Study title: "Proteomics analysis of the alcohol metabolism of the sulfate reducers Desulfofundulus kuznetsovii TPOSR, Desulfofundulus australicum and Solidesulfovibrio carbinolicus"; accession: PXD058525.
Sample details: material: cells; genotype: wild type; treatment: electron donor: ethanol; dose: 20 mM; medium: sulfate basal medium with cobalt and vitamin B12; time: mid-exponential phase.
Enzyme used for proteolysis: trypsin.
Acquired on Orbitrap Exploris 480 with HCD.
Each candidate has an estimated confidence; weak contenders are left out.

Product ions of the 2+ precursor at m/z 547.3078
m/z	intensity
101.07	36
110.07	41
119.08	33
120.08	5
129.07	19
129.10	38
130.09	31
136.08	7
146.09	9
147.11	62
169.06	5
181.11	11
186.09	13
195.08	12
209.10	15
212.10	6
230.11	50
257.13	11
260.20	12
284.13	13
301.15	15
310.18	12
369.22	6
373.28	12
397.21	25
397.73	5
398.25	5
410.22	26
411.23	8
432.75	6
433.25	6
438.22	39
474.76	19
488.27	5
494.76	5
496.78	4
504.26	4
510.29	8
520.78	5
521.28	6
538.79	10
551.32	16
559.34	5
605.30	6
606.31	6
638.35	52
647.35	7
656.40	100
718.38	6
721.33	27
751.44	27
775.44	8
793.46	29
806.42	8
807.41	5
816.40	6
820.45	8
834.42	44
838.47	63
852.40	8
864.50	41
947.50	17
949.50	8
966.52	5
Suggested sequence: TQAHPADLIK - very high
Modifications: none
Elemental formula: C48H80N14O15
Calculated mass: 1092.5928 Da
Precursor error: +7.6 ppm
Cleavages seen: 9 of 9
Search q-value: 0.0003
Peptide ends: one end was not made by the enzyme
Order not shown by the fragments: none
Marked peaks: 656.40 y6+, 147.11 y1+, 230.11 b2+, 834.42 b8+, 864.50 y8+, 110.07 Imm-H, 438.22 b4+, 129.10 y1-H2O+, 101.07 Imm-Q, 130.09 y1-NH3+, 793.46 y7+, 721.33 b7+, 410.22 a4+, 397.21 int(PADL), 947.50 b9+, 301.15 b3+, 209.10 int(AH), 284.13 b3-NH3+, 260.20 y2+, 373.28 y3+, 181.11 int(AH-CO), 538.79 p-NH3++, 775.44 y7-H2O+, 806.42 a8+, 510.29 int(PADLI), 606.31 b6+, 433.25 y8++ M+1, 432.75 y8++, 212.10 b2-H2O+, 816.40 b8-H2O+, 559.34 y5+, 488.27 y9-NH3++, 496.78 y9++